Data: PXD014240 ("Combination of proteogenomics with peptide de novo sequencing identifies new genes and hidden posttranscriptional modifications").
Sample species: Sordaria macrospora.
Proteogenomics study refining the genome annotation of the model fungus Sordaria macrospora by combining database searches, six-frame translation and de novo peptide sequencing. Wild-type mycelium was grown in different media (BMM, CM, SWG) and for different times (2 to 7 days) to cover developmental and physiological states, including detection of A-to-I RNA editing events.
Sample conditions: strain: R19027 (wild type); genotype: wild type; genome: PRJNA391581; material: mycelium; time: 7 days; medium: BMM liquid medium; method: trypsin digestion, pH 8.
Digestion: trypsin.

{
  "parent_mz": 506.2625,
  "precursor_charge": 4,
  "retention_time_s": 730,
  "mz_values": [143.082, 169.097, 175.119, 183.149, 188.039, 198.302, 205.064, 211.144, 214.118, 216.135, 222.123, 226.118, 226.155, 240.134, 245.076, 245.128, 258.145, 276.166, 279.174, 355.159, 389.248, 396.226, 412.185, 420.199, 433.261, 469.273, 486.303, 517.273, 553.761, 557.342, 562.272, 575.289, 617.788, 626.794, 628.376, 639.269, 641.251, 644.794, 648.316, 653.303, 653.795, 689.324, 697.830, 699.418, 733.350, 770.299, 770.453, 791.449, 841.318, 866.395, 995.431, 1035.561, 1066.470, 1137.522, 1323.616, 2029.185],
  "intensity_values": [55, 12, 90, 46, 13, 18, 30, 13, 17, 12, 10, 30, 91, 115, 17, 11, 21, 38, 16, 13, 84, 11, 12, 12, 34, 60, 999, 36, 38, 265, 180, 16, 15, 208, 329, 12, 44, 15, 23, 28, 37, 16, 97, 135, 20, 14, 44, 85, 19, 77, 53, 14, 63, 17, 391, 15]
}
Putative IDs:
#1 KEPKPQEGNDEAAAAPITR: 99%
Modifications: none
Chemical formula: C85H140N26O31
Calculated monoisotopic mass: 2021.0178 Da
Protein match: BAH domain-containing protein (SMACR_08051, A0A8S8ZLG4)
Location: 141-159
Precursor neutral mass: 2021.021 Da
Residues whose order the peaks leave open: K1-E2, P3-D10
Labelled peaks: 143.082 (int(AA)) | 169.097 (b3-H2O^2) | 175.119 (y1) | 183.149 (int(PI-CO)) | 211.144 (int(PI)) | 214.118 (int(AAA)) | 226.118 (int(PQ)) | 226.155 (int(PK)) | 240.134 (b2-H2O) | 245.076 (int(DE)) | 258.145 (b2) | 276.166 (y2) | 279.174 (y5^2) | 355.159 (int(PQE)) | 389.248 (y3) | 412.185 (int(PQEG)) | 469.273 (y4-NH3) | 486.303 (y4) | 553.761 (b10-NH3^2) | 557.342 (y5) | 562.272 (b10^2) | 617.788 (b11-H2O^2) | 626.794 (b11^2) | 628.376 (y6) | 641.251 (int(PQEGND)) | 653.303 (b12-H2O^2) | 653.795 (b12-NH3^2) | 689.324 (b13-NH3^2) | 697.830 (b13^2) | 699.418 (y7) | 733.350 (b14^2) | 770.453 (y8) | 1323.616 (b12)